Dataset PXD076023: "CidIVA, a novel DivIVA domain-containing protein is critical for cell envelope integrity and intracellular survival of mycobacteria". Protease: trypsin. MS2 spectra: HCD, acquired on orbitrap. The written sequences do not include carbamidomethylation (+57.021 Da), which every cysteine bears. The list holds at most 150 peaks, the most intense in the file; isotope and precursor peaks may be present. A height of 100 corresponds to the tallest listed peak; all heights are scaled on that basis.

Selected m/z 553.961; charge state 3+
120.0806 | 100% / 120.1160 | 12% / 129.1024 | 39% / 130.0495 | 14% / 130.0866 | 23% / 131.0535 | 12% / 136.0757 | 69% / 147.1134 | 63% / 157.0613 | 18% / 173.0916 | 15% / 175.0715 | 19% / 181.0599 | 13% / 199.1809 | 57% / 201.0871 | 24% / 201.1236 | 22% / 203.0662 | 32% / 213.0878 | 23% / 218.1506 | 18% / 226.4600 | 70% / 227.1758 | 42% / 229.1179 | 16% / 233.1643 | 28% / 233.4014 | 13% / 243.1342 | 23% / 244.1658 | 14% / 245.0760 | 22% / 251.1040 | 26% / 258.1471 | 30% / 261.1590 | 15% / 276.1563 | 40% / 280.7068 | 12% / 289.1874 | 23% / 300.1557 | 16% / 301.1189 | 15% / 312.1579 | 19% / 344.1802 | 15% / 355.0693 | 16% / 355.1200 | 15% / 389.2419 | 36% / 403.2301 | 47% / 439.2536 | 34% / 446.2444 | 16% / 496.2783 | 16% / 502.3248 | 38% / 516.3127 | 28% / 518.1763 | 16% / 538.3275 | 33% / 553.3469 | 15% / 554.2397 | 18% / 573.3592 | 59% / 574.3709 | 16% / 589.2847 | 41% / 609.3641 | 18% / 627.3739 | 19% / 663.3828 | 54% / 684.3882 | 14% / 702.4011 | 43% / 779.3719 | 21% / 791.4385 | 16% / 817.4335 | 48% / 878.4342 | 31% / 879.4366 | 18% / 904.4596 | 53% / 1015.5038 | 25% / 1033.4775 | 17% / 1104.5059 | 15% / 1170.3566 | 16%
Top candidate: LLETVAESDEALLEK, 99%
PTMs: none
Molecular formula: C72H122N16O28
Explained intensity: 40%
Backbone bonds with an ion: 10 of 14
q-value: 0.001
Observed mass: 1658.861 Da
Peak identities:
ion	m/z
y1-H2O	129.1024
y1-NH3	130.0866
y1	147.1134
a2	199.1809
b2	227.1758
y2-H2O	258.1471
y2	276.1563
VAE internal	300.1557
LET internal	344.1802
y3	389.2419
b4-H2O	439.2536
y4	502.3248
b5-H2O	538.3275
y5	573.3592
b6-H2O	609.3641
b6	627.3739
y6-H2O	684.3882
y6	702.4011
y7	817.4335
y8	904.4596
y9-H2O	1015.5038